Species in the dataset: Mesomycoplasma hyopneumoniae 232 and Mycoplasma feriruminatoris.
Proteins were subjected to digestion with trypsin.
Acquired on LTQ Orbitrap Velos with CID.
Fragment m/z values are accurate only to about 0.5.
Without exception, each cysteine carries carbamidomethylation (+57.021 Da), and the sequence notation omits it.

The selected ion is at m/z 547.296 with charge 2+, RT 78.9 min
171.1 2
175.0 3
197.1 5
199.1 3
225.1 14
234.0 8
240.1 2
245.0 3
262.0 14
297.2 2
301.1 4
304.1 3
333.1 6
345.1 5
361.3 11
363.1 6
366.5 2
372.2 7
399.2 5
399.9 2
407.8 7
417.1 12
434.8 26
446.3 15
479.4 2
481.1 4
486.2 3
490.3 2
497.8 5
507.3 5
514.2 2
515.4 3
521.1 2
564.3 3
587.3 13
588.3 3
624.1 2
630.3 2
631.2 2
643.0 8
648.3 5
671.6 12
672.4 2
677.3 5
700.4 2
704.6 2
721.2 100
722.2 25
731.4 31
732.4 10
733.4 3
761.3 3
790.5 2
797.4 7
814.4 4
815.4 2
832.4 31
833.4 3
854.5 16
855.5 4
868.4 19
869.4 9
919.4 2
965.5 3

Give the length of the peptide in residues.
Residues: 9.

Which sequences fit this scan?
NFTWVIASR
Match confidence: 99%

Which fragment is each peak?
y1 175.0 | a2 234.0 | b2-17 245.0 | y2 or b2 262.0 | y3 333.1 | b3-18 345.1 | b3 363.1 | y4 446.3 | y8(2+) 490.3 | b5-18 630.3 | b5 648.3 | y6 731.4 | y6+i 732.4 | b6 761.3 | y7 832.4 | y7+i 833.4 | b8 919.4

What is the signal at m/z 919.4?
The peak at m/z 919.4 is b8: the first 8 residues (NFTWVIAS), charge 1+.

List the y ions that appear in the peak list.
y1, y3, y4, y6, y7 and y8.

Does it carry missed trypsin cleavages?
Count: 0.

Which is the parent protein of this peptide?
ABC transporter permease (dppC, A0A223M9X6, Mesomycoplasma hyopneumoniae), residues 214 to 222.